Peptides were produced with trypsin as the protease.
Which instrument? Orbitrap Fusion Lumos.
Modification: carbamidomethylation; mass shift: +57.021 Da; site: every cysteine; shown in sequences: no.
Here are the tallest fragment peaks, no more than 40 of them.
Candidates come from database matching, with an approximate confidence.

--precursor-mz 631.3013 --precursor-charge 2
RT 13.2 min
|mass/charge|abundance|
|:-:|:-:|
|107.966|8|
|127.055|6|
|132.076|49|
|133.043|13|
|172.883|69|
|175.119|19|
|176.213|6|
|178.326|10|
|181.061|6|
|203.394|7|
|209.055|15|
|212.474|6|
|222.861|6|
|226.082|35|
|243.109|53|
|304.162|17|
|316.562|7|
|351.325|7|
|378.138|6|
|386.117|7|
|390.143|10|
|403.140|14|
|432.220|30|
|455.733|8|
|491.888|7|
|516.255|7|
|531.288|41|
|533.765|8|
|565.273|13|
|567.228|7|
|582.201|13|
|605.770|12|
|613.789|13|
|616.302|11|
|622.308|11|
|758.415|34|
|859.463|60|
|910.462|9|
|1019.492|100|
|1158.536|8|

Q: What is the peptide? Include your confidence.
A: NQCTQVVQER, 99%

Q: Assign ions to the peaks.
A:
133.043: immonium C(cam)
175.119: y1
226.082: b2-NH3
243.109: b2
304.162: y2
386.117: b3-NH3
390.143: int(QCT)
403.140: b3
432.220: y3
531.288: y4
565.273: y9-H2O²⁺
758.415: y6
859.463: y7
1019.492: y8